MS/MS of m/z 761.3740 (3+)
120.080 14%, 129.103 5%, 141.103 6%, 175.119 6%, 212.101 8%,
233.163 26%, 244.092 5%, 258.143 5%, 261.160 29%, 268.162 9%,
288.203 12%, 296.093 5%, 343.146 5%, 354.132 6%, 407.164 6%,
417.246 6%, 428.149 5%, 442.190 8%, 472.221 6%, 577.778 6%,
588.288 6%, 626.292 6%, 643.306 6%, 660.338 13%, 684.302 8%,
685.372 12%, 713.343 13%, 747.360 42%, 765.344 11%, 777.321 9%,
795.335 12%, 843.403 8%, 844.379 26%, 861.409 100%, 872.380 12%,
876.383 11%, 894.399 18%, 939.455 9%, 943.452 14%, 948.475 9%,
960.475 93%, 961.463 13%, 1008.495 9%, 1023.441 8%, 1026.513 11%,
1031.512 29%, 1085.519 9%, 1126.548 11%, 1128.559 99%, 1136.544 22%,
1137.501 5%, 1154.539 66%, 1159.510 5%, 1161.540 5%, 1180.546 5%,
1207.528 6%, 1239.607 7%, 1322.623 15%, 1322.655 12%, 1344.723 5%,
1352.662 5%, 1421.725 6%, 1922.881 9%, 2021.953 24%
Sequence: IFVSEHPESQPAVNSNEEIR 99%
PTMs: none | Molecular formula: C98H152N28O35 | Calculated monoisotopic mass: 2281.0975 Da | Share of listed intensity explained: 72% | Bond coverage: 12 of 19 | Order not shown by the fragments: I1-F2, S4-E8, S9-Q10, N16-E17
Peaks accounted for:
175.12: y1+
288.20: y2+
417.25: y3+
660.34: y5+
747.36: y6+
861.41: y7+
960.48: y8+
1031.51: y9+
1128.56: y10+
1922.88: y17+
2021.95: y18+
261.16: b2+
939.46: b8+
1154.54: b10+
577.78: b10++
1322.62: b12+
1421.73: b13+
643.31: y5-NH3+
843.40: y7-H2O+
844.38: y7-NH3+
943.45: y8-NH3+
472.22: y8-NH3++
1239.61: y11-NH3+
1136.54: b10-H2O+
233.16: a2+
1126.55: a10+
244.09: NE internal
442.19: PESQ internal
120.08: immonium F

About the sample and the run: The material is from Sus scrofa domesticus. Sperm pellets extracted in urea/thiourea/CHAPS buffer, cleaned by 1D SDS-PAGE, in-gel trypsin digestion; nanoLC C18 180 min gradient on TripleTOF 5600, data-dependent acquisition for the spectral library and SWATH for quantification. Conditions of this sample: material: spermatozoa. The sample was digested using trypsin. Data acquired on TripleTOF 5600.